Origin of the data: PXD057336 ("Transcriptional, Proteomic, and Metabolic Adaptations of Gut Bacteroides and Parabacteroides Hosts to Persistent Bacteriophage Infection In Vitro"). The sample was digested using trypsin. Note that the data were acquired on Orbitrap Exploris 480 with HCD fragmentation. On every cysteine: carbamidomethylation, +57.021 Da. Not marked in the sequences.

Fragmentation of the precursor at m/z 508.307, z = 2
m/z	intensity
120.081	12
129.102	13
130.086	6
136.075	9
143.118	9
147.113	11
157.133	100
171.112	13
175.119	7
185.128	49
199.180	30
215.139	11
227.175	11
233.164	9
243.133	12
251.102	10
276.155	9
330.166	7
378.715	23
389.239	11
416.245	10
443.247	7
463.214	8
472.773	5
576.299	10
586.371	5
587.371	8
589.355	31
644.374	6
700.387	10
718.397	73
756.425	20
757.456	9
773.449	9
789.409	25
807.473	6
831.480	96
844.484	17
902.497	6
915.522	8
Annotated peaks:
m/z 129.10: y1-H2O
m/z 130.09: y1-NH3
m/z 147.11: y1
m/z 157.13: a2
m/z 185.13: b2
m/z 199.18: int LI-CO
m/z 215.14: int IE-CO
m/z 227.18: int LI
m/z 243.13: int IE
m/z 276.16: y2
m/z 330.17: int IES
m/z 389.24: y3
m/z 416.25: y7^2
m/z 443.25: int LIES
m/z 589.36: y5
m/z 700.39: y6-H2O
m/z 718.40: y6
m/z 831.48: y7
Hits:
#1 ALIESLLEK (0.75)
#2 ALIESLIEK (0.25)
Mass alone cannot separate the I and L versions.
Observed mass: 1014.599 Da